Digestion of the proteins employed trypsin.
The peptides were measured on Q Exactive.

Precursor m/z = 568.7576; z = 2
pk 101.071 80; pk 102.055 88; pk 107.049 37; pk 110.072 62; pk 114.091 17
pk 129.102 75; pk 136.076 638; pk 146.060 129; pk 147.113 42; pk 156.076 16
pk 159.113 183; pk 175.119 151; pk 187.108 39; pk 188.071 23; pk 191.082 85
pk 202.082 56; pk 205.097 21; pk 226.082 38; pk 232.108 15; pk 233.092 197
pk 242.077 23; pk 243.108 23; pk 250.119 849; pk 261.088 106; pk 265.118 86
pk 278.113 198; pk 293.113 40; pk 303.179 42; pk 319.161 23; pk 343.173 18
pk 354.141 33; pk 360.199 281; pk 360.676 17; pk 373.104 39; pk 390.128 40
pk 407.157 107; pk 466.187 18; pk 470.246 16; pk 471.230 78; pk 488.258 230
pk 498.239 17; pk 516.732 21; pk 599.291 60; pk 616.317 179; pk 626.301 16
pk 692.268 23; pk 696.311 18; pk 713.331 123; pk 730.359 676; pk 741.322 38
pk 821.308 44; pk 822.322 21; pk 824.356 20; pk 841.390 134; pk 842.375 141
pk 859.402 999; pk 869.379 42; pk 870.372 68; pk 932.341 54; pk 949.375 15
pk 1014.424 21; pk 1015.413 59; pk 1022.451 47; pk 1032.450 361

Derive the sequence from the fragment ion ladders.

Given a precursor m/z of 568.7576 and a charge of 2+, the neutral mass equals 1135.501 Da.

y series read C-terminus first; origin at water plus a proton (19.018):
y1 175.119: +156.101 = R
y2 303.179: +128.060 = Q
y3 360.199: +57.020 = G
y4 488.258: +128.059 = Q
y5 616.317: +128.059 = Q
y6 730.359: +114.042 = N
y7 859.402: +129.043 = E
Delta mass, final y ion to intact peptide (MH+): 277.11 = a gap (could be N + Y, in either order)

We read the b series from the N-terminus, starting from a proton (1.007):
b2 278.113: +277.106 = a gap (could be N + Y, in either order)
b3 407.157: +129.044 = E

From these steps alone: [277.106]ENQQGQR.

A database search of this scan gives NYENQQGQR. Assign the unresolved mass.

277.106: NY, 277.106 by calculation
Peptide mass: 1135.501 Da (calculated).

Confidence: 0.99
Fragment ions: Imm-Q (101.071) | Imm-E (102.055) | Imm-Y (136.076) | y1 (175.119) | int. NQ (243.108) | a2 (250.119) | b2-NH3 (261.088) | int. YE-CO (265.118) | b2 (278.113) | int. YE (293.113) | y2 (303.179) | y3-NH3 (343.173) | y3 (360.199) | b3-NH3 (390.128) | b3 (407.157) | y4-H2O (470.246) | y4-NH3 (471.230) | y4 (488.258) | y5-NH3 (599.291) | y5 (616.317) | y6-NH3 (713.331) | y6 (730.359) | y7-H2O (841.390) | y7-NH3 (842.375) | y7 (859.402)